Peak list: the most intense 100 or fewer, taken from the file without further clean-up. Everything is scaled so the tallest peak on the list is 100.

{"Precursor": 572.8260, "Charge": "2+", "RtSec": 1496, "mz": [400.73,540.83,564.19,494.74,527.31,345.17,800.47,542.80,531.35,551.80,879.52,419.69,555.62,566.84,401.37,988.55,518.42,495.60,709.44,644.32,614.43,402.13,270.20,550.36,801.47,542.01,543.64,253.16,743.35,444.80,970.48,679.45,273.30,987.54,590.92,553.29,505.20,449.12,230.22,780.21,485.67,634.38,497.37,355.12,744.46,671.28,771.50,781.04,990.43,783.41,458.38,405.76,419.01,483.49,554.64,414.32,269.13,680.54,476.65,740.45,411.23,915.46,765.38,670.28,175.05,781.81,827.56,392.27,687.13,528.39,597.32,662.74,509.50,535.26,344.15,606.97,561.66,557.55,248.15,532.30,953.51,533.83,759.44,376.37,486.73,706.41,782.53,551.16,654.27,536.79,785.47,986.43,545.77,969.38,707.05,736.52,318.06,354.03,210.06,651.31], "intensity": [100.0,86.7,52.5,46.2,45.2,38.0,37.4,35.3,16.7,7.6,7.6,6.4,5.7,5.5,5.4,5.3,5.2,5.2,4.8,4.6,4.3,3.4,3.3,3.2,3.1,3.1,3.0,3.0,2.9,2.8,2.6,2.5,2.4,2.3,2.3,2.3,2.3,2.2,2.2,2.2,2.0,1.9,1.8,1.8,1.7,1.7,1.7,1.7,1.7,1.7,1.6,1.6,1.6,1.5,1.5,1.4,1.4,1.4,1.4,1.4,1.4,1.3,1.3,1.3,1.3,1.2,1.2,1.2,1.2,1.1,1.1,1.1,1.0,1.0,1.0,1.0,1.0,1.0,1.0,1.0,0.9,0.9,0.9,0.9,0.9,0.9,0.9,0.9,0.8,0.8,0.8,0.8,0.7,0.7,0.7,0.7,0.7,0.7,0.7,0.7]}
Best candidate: [+229.1629]-DIRPVC[+57.0215]R - 0.85; else none of these - 0.15
Formula: C45[13C]4H86N15[15N]O13S
Monoisotopic mass: 1143.6386 Da
Intensity explained: 39%
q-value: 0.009
Taxon: Homo sapiens
Observed mass: 1143.637 Da
Interpreted peaks: b1 = 345.17, y6++ = 400.73, y4 = 531.35, y4 isotope = 532.30, parent-H2O++ = 564.19, b3 = 614.43, y6 = 800.47, y6 isotope = 801.47, b6 = 970.48

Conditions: Biological source: Homo sapiens. Conditions of this sample: fraction: 17. The digesting enzyme was trypsin. The measurements used Orbitrap Fusion Lumos as the mass spectrometer and CID for fragmentation. Low-resolution MS/MS; allow 0.5 m/z on fragment masses.